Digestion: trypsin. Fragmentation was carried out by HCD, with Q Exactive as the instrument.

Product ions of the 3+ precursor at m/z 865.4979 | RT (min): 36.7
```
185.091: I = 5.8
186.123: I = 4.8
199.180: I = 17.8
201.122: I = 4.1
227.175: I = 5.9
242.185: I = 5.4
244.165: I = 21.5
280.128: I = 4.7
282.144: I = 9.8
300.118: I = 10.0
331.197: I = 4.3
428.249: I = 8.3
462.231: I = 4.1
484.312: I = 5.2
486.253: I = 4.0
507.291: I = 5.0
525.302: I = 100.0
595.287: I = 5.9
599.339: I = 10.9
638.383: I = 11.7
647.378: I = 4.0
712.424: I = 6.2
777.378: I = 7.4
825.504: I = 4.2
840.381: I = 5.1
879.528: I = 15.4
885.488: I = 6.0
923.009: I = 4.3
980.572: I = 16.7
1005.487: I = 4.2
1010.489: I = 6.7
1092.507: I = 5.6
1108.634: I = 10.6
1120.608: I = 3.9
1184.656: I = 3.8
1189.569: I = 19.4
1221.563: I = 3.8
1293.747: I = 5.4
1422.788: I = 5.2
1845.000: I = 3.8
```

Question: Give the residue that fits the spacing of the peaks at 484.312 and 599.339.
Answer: A gap of 115.027 fits aspartate (D), residue mass 115.027.

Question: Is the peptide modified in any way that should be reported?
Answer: Yes; carbamidomethylation on K12.

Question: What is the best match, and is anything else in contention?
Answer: ILKEDILSFLEK(cam)QTGAILPPSPK
Posterior probability: 90%

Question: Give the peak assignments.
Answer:
525.302 y5
244.165 y2
199.180 a2
980.572 y10
879.528 y9
638.383 y6
599.339 b5
1108.634 y11
282.144 internal PPS
428.249 y4
712.424 b6
885.488 y16^2
227.175 b2
185.091 internal PS
242.185 internal LK
1293.747 y12
1422.788 y13
484.312 b4
507.291 y5-H2O
331.197 y3
825.504 b7
201.122 internal LS
486.253 internal LKED
647.378 y12^2
1120.608 y20^2
1184.656 y21^2